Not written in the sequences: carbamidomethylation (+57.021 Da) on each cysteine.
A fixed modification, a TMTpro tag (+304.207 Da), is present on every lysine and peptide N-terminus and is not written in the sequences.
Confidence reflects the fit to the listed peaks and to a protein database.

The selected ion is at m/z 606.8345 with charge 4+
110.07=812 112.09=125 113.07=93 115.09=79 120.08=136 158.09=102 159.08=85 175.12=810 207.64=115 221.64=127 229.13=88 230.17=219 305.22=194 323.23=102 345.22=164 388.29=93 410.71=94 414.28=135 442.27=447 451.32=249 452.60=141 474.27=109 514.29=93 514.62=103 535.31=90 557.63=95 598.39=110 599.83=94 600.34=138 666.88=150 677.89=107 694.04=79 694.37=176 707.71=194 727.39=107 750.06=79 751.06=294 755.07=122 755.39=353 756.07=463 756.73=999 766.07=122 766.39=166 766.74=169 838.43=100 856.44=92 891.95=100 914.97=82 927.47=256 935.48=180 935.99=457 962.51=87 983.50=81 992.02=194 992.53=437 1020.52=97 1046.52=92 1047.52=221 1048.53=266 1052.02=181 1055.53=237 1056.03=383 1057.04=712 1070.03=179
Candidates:
1. HIAEEADRKYEEVAR, high
PTMs: only the fixed ones | Monoisotopic mass: 2423.3054 Da | Intensity explained: 34% | Bonds covered: 7 of 14 | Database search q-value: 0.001 | Precursor neutral mass: 2423.309 Da | Residues the ladder does not order: A3-E5, A6-D7, R8-E11, V13-A14
Interpreted peaks:
y1 175.12
y3 345.22
y4 474.27
y8^2 677.89
y10^3 514.29
y13^2 935.48
y14^2 992.02
b1 442.27
b1^2 221.64
b12^3 694.04
y1-17 158.09
y2-17 229.13
a1 414.28
imm H 110.07
imm R-17 112.09
cleaved tag 305.22
y10^3 iso1 514.62
b12^3 iso1 694.37
y14^2 iso1 992.53

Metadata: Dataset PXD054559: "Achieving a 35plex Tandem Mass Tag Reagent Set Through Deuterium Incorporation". The sample derives from Homo sapiens. Sample conditions: material: cells. Digestion: trypsin. Fragmentation mode: HCD.